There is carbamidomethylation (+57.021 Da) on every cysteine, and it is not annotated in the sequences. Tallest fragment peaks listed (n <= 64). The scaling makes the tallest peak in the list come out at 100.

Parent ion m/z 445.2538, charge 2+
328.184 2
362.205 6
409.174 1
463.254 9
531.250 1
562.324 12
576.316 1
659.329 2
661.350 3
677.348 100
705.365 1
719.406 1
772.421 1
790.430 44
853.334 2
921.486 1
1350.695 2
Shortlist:
  VLDVTSGAK - near certain
Modified residues: none
Formula: C38H68N10O14
Precursor error: +1.6 ppm
Explained intensity: 93%
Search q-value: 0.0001
Measured neutral mass: 888.493 Da
Residues the ladder does not order: S6-K9
Matched peaks: 328.184 = b3, 362.205 = y4, 463.254 = y5, 562.324 = y6, 659.329 = y7-H2O, 677.348 = y7, 772.421 = y8-H2O, 790.430 = y8

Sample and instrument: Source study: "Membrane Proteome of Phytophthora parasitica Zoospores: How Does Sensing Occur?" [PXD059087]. organism=Phytophthora nicotianae. Sample conditions: material: zoospore flagella membrane fraction; time: zoospore stage; medium: V8 liquid medium, then 2% water agar for 7 days, zoospores released in water; extract: membrane-enriched (Mem-PER), SDS-PAGE gel band in-gel tryptic digest. Digestion protease: trypsin. The peptides were measured on timsTOF Pro.